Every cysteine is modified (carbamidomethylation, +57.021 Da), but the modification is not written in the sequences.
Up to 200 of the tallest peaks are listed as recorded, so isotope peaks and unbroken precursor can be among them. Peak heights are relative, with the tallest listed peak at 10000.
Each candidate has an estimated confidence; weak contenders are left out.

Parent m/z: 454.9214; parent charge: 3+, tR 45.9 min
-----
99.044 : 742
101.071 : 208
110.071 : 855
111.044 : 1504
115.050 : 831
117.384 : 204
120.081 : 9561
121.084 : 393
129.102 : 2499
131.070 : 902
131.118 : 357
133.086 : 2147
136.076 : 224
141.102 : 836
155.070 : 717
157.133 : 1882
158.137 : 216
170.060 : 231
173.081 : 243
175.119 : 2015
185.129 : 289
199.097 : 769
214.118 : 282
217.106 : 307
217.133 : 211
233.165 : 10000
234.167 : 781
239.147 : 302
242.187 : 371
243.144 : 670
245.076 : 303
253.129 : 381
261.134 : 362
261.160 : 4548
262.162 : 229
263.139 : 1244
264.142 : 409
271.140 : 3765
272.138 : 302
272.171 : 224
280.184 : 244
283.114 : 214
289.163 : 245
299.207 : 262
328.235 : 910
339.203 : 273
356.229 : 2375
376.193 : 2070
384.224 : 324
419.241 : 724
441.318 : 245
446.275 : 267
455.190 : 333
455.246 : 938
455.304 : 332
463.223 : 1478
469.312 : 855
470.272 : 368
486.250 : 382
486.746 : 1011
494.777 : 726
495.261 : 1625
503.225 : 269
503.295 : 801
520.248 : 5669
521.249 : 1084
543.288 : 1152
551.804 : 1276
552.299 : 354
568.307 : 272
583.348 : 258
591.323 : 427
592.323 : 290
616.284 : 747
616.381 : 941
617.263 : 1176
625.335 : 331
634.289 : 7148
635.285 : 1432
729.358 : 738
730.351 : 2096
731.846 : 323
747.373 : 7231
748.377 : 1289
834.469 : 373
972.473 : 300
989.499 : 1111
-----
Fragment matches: 120.081 = immonium F, 121.084 = immonium F M+1, 175.119 = y1, 233.165 = a2, 234.167 = a2 M+1, 261.160 = b2, 262.162 = b2 M+1, 272.138 = y2-NH3, 289.163 = y2, 356.229 = b3-H2O, 376.193 = y3, 463.223 = y4, 469.312 = LK(+114.04)I internal, 470.272 = K(+114.04)IN internal, 486.250 = y8-H2O++, 486.746 = y8-NH3++, 495.261 = y8++, 503.225 = y5-NH3, 503.295 = FLK(+114.04) internal, 520.248 = y5, 521.249 = y5 M+1, 543.288 = y9-NH3++, 551.804 = y9++, 616.284 = y6-H2O, 616.381 = b4, 617.263 = y6-NH3, 625.335 = y10++, 634.289 = y6, 729.358 = y7-H2O, 730.351 = y7-NH3, 747.373 = y7, 748.377 = y7 M+1, 972.473 = y8-NH3, 989.499 = y8
ID: LFLK(+114.04)INGSSNR
Conf.: high
Modified residues: a diglycine remnant of ubiquitin on K4
Formula: C59H99N19O18
Calculated monoisotopic mass: 1361.7415 Da
Error: +0.6 ppm
Bond coverage: 10 of 10
Species: Mus musculus
Residues the ladder does not order: none

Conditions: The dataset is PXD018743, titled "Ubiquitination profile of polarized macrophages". The sample comes from Mus musculus. Experimental condition: material: macrophages; treatment: vehicle (PBS); extract: K-ε-GG ubiquitin remnant peptide enrichment. For digestion, trypsin was used. Instrument used: Q Exactive. Fragmentation used: HCD.